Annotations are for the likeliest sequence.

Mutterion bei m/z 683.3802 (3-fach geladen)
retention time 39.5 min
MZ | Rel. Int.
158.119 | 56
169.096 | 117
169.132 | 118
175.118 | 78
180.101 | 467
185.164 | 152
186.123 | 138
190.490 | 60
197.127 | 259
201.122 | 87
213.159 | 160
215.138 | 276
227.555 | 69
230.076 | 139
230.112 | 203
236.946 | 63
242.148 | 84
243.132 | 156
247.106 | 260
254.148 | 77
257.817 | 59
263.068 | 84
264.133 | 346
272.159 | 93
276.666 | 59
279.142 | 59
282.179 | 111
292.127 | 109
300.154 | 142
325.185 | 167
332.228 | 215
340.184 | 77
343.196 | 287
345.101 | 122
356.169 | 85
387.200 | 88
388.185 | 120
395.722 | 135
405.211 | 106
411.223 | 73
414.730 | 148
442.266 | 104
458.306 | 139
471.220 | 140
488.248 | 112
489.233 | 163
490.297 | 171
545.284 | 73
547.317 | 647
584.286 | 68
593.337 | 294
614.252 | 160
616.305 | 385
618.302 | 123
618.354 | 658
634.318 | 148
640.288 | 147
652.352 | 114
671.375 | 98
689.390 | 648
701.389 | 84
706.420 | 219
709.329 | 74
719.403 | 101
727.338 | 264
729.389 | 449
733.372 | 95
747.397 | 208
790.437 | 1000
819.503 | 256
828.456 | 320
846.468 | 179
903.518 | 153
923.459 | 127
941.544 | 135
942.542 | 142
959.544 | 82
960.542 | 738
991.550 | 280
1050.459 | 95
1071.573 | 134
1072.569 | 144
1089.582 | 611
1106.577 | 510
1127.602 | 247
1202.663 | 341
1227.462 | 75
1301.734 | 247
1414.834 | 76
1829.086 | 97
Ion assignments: 790.437 (y8); 960.542 (y10); 618.354 (y6); 689.390 (y7); 547.317 (y5); 1089.582 (y11); 729.389 (b6-H2O); 616.305 (b5-H2O); 264.133 (a2); 1202.663 (y12); 828.456 (b7-H2O); 343.196 (LTQ internal); 215.138 (LT internal); 197.127 (LT-H2O internal); 1301.734 (y13); 1127.602 (b10-H2O); 332.228 (y2); 747.397 (b6); 230.112 (TQ internal); 846.468 (b7); 490.297 (y4); 325.185 (LTQ-H2O internal); 489.233 (b4-NH3); 213.159 (IV internal); 243.132 (IE internal); 903.518 (y9); 185.164 (IV-CO internal); 634.318 (b5); 1072.569 (b9-NH3 isotope); 300.154 (IEG internal); 942.542 (b8-H2O isotope); 186.123 (y1-H2O); 941.544 (b8-H2O); 395.722 (y8 2+); 1071.573 (b9-NH3); 388.185 (b3-NH3); 488.248 (b4-H2O); 292.127 (b2); 405.211 (b3); 442.266 (TQIV internal); 719.403 (a6); 671.375 (y7-H2O); 272.159 (GIT internal); 387.200 (b3-H2O); 242.148 (QI internal); 959.544 (b8); 254.148 (GIT-H2O internal)
Sequence: QYLTQIVIEGITAAGGTKK[Carbamidomethyl], probability 35%; QYLTQIVIEGITAAGGTK[Carbamidomethyl]K, probability 35%

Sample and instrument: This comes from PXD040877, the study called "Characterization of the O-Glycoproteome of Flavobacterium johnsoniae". The biological source of the sample is Flavobacterium johnsoniae UW101. The protease here was trypsin. The mass spectrometer was Orbitrap Fusion Lumos.